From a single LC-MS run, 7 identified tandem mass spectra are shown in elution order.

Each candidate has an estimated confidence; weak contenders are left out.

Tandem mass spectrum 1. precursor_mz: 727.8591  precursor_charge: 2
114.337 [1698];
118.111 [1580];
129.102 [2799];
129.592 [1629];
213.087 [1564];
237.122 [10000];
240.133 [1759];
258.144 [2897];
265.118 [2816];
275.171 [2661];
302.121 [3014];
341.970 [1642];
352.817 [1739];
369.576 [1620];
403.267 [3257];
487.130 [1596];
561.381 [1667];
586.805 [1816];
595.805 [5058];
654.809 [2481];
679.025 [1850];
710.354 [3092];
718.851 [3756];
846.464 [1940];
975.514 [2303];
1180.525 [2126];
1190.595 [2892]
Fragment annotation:
275.171 → y(2)
403.267 → y(3)
846.464 → y(7)
975.514 → y(8)
1190.595 → y(10)
595.805 → y(10)(2+)
265.118 → b(2)
1180.525 → b(10)
654.809 → b(11)(2+)
129.102 → y(1)-H2O
258.144 → y(2)-NH3
586.805 → y(10)-H2O(2+)
237.122 → a(2)
718.851 → precursor-H2O(2+)
Sequences that fit:
1. TYNTEKAEDKQK [confident, 99%]

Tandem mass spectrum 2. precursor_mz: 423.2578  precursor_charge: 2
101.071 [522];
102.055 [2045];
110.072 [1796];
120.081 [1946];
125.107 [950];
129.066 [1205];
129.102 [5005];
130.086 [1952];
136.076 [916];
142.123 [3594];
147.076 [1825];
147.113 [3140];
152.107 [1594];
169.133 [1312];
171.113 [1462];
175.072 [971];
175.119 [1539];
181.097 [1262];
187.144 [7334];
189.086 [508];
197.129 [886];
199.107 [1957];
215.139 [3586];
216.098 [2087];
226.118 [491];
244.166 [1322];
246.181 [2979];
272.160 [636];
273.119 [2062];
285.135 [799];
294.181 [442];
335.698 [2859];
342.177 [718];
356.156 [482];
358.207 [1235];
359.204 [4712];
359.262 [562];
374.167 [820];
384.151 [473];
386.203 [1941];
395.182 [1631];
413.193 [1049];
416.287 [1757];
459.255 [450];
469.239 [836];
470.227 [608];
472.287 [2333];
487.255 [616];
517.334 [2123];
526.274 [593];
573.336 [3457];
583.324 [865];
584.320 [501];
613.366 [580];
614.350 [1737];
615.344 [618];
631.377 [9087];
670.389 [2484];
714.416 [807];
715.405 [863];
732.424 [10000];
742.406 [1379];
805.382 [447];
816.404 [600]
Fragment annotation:
147.113 → y(1)
246.181 → y(2)
359.262 → y(3)
416.287 → y(4)
517.334 → y(5)
631.377 → y(6)
732.424 → y(7)
215.139 → b(2)
487.255 → b(5)
129.102 → y(1)-H2O
130.086 → y(1)-NH3
613.366 → y(6)-H2O
614.350 → y(6)-NH3
714.416 → y(7)-H2O
715.405 → y(7)-NH3
197.129 → b(2)-H2O
469.239 → b(5)-H2O
470.227 → b(5)-NH3
187.144 → a(2)
459.255 → a(5)
171.113 → int(GI)
216.098 → int(TN)
272.160 → int(TGI)
273.119 → int(NTG)
374.167 → int(TNTG)
386.203 → int(NTGI)
Sequences that fit:
1. LTNTGIVK [confident, 99%]

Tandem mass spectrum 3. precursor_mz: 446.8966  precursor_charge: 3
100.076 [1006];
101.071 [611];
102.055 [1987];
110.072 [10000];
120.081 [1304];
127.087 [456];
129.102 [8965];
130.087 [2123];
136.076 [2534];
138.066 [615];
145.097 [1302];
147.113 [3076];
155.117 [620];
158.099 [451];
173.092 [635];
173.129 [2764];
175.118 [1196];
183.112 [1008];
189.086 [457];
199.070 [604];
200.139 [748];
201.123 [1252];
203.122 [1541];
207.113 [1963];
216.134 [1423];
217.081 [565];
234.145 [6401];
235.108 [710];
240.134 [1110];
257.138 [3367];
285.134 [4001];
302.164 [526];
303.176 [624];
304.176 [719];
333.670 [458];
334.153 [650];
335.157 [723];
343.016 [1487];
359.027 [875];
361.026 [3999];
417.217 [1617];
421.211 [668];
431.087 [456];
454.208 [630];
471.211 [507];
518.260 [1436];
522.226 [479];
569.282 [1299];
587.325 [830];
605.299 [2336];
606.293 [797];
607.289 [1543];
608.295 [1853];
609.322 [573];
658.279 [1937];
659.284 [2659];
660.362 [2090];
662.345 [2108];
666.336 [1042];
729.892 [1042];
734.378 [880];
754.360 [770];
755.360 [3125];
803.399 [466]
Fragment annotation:
175.118 → y(1)
303.176 → y(2)
417.217 → y(3)
605.299 → y(5)
304.176 → b(2)
734.378 → b(6)
587.325 → b(5)-H2O
803.399 → b(7)-H2O
101.071 → imm. Q
102.055 → imm. E
120.081 → imm. F
Sequences that fit:
1. FRLTSESTNQR [fairly confident, 90%]

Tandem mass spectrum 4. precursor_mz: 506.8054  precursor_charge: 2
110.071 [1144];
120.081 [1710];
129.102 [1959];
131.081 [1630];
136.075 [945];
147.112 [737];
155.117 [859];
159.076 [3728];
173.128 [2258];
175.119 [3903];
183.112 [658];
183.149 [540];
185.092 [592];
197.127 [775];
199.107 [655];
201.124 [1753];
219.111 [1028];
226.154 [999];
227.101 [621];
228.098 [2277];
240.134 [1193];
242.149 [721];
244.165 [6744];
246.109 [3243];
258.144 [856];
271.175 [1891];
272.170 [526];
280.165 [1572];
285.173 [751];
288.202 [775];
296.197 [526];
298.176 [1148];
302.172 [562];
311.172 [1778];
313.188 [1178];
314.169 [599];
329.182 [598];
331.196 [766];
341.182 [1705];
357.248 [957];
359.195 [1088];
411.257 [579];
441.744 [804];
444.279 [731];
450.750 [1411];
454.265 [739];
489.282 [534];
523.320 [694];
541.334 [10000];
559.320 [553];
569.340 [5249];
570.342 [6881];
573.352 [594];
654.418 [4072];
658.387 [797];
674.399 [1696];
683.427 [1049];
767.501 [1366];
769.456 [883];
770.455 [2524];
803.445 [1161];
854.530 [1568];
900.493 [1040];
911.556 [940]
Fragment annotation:
147.112 → y(1)
244.165 → y(2)
357.248 → y(3)
444.279 → y(4)
541.334 → y(5)
271.175 → y(5)(2+)
654.418 → y(6)
767.501 → y(7)
854.530 → y(8)
911.556 → y(9)
159.076 → b(2)
246.109 → b(3)
359.195 → b(4)
769.456 → b(8)
129.102 → y(1)-H2O
226.154 → y(2)-H2O
523.320 → y(5)-H2O
228.098 → b(3)-H2O
341.182 → b(4)-H2O
454.265 → b(5)-H2O
131.081 → a(2)
331.196 → a(4)
173.128 → int(SL-CO)
183.112 → int(SL-H2O)
185.092 → int(PS)
201.124 → int(SL)
240.134 → int(GSL-H2O)
258.144 → int(GSL)
280.165 → int(LPS-H2O)
298.176 → int(LPS)
411.257 → int(SLLP)
Sequences that fit:
1. TGSLLPSLPK [confident, 99%]

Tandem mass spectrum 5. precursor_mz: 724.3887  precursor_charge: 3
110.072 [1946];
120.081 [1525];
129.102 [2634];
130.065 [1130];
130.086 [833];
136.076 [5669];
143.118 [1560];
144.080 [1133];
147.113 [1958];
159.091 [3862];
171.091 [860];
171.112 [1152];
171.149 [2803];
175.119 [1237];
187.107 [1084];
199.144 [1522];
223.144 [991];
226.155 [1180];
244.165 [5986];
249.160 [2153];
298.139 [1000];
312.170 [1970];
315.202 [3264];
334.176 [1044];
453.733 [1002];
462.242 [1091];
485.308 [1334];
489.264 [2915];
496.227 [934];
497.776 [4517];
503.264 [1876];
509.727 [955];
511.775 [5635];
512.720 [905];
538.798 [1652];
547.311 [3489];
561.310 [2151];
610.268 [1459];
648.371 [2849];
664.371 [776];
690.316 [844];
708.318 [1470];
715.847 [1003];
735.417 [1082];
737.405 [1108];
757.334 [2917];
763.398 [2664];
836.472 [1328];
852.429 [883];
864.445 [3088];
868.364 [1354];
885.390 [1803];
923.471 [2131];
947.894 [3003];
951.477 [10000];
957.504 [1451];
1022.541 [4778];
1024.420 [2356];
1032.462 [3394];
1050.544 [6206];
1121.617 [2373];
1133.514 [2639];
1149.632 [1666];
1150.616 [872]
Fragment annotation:
147.113 → y(1)
244.165 → y(2)
315.202 → y(3)
485.308 → y(5)
648.371 → y(6)
763.398 → y(7)
864.445 → y(8)
951.477 → y(9)
1050.544 → y(10)
496.227 → b(4)
737.405 → b(6)
852.429 → b(7)
923.471 → b(8)
462.242 → b(8)(2+)
1022.541 → b(9)
511.775 → b(9)(2+)
1121.617 → b(10)
561.310 → b(10)(2+)
129.102 → y(1)-H2O
130.086 → y(1)-NH3
226.155 → y(2)-H2O
503.264 → b(9)-NH3(2+)
143.118 → int(AV-CO)
171.112 → int(AV)
171.149 → int(VV-CO)
187.107 → int(VS)
199.144 → int(VV)
334.176 → int(YGL)
110.072 → imm. H
136.076 → imm. Y
159.091 → imm. W
Sequences that fit:
1. WTAHKLDAVVVSTDYGLAPK [confident, 99%]

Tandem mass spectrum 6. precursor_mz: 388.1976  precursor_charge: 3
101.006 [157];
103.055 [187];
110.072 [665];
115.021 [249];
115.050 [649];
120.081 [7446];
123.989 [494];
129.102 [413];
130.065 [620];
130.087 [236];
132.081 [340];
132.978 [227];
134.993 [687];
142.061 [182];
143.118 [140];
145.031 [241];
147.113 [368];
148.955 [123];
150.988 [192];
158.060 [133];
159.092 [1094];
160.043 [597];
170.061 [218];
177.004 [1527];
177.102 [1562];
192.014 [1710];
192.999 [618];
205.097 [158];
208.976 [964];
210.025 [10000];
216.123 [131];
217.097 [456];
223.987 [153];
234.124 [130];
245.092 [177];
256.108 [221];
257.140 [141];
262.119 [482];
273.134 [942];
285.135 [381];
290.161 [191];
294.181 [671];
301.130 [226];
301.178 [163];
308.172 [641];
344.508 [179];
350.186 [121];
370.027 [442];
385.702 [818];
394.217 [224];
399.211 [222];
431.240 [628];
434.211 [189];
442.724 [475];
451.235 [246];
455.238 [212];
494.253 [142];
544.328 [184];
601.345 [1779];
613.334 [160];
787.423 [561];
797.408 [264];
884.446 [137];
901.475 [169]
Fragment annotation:
147.113 → y(1)
294.181 → y(2)
431.240 → y(3)
216.123 → y(3)(2+)
544.328 → y(4)
601.345 → y(5)
301.178 → y(5)(2+)
787.423 → y(6)
394.217 → y(6)(2+)
901.475 → y(7)
451.235 → y(7)(2+)
350.186 → y(8)(3+)
115.050 → b(2)
262.119 → b(3)
129.102 → y(1)-H2O
130.087 → y(1)-NH3
385.702 → y(6)-NH3(2+)
884.446 → y(7)-NH3
442.724 → y(7)-NH3(2+)
234.124 → a(3)
308.172 → int(GLH)
455.238 → int(GLHF)
494.253 → int(WGLH)
110.072 → imm. H
120.081 → imm. F
159.092 → imm. W
Sequences that fit:
1. GGFNWGLHFK [confident, 99%]

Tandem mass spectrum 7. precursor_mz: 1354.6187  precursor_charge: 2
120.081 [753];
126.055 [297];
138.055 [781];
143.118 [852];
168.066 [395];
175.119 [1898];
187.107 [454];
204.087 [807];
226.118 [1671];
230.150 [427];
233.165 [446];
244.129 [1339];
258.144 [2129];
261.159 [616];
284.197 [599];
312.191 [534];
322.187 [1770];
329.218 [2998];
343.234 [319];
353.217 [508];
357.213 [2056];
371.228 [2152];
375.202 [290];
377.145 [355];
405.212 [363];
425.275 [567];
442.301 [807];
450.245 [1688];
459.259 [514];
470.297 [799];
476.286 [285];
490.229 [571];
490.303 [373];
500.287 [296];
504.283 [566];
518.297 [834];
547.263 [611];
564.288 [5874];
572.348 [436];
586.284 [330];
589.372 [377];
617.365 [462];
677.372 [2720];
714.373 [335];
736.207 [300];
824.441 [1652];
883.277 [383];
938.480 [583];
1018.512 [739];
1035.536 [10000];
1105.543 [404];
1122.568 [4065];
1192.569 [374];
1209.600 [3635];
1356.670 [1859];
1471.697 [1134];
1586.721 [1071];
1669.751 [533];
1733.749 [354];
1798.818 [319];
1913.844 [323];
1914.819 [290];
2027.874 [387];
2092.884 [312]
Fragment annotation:
175.119 → y(1)
322.187 → y(2)
450.245 → y(3)
564.288 → y(4)
677.372 → y(5)
824.441 → y(6)
938.480 → y(7)
1035.536 → y(8)
1122.568 → y(9)
1209.600 → y(10)
1356.670 → y(11)
1471.697 → y(12)
1586.721 → y(13)
1733.749 → y(14)
187.107 → b(2)
244.129 → b(3)
357.213 → b(4)
470.297 → b(5)
617.365 → b(6)
547.263 → y(4)-NH3
1018.512 → y(8)-NH3
1105.543 → y(9)-NH3
1192.569 → y(10)-NH3
1669.751 → y(14)-CH4SO
2027.874 → y(17)-CH4SO
226.118 → b(3)-H2O
329.218 → a(4)
442.301 → a(5)
589.372 → a(6)
233.165 → int(LF-CO)
258.144 → int(SGI)
261.159 → int(LF)
284.197 → int(GIL)
371.228 → int(SGIL)
375.202 → int(LFN)
377.145 → int(FND)
490.229 → int(LFND)
120.081 → imm. F
Sequences that fit:
1. VSGILFNDEM[+15.9949]DDFSSPNFINQFR [confident, 99%]

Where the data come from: The sample was prepared from Mus musculus. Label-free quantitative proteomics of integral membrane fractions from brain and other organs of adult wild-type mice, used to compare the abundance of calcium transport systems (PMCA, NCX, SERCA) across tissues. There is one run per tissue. Sample conditions: genotype: wild type; material: kidney; extract: integral membrane fraction (carbonate-extracted); time: adult. Proteins were proteolysed with trypsin.